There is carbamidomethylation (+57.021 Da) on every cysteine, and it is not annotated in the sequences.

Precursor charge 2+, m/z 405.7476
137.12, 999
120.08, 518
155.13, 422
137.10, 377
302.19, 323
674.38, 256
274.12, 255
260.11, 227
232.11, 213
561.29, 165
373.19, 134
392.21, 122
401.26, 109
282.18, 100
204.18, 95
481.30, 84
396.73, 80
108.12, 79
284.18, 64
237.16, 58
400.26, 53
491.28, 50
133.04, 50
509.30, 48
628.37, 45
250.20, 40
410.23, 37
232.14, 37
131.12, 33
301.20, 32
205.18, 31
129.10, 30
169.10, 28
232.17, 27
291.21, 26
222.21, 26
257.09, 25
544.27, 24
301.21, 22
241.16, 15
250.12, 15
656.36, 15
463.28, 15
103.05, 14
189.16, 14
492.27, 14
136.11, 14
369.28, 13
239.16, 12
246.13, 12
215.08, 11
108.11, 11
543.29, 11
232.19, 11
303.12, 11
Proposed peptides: {"K[Label:13C(6)15N(2)]IMGAFK[Label:13C(6)15N(2)]": 0.70, "another sequence or form": 0.30}
Peaks accounted for:
155.13 → y1+
302.19 → y2+
561.29 → y5+
674.38 → y6+
250.20 → b2+
509.30 → b5+
656.36 → b6+
137.12 → y1-H2O+
284.18 → y2-H2O+
544.27 → y5-NH3+
232.19 → b2-H2O+
492.27 → b5-NH3+
222.21 → a2+
481.30 → a5+
628.37 → a6+
260.11 → internal MGA
373.19 → internal IMGA
120.08 → F immonium

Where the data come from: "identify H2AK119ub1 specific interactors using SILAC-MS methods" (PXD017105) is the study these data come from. Sample origin: Homo sapiens. Digestion protease: trypsin. Spectra were acquired by HCD fragmentation; the instrument was Q Exactive.